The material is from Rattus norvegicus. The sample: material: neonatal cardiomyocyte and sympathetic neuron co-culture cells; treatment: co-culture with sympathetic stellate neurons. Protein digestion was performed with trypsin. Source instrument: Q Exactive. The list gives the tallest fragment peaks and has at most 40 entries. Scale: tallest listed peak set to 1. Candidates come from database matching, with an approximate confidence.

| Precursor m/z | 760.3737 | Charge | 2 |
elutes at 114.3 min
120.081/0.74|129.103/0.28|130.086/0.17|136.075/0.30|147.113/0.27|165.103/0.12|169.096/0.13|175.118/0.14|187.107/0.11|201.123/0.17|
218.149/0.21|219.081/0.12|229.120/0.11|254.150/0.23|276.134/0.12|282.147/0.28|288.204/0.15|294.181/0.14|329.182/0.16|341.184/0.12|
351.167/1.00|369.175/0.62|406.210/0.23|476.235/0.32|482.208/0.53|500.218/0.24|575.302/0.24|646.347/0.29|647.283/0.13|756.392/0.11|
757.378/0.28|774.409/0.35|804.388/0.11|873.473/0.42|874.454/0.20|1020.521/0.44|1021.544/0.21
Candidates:
- [Gln->pyro-Glu]-QAVSMFVQAVEEAK 99%
Formula: C67H106N16O22S | Theoretical neutral mass: 1518.7388 Da | Cleavages seen: 10 of 13 | Protein's organism: Rattus norvegicus
Fragment ions: y1 = 147.11, y2 = 218.15, y4 = 476.24, y5 = 575.30, y6 = 646.35, y7 = 774.41, y8 = 873.47, y9 = 1020.52, b3 = 282.15, b4 = 369.18, b5 = 500.22, b6 = 647.28, y1-H2O = 129.10, y1-NH3 = 130.09, y2-NH3 = 201.12, y3-H2O = 329.18, y7-H2O = 756.39, y7-NH3 = 757.38, b4-H2O = 351.17, b5-H2O = 482.21, a3 = 254.15, a4 = 341.18, internal VS-H2O = 169.10, internal VS = 187.11, internal SM = 219.08, internal VE = 229.12, immonium F = 120.08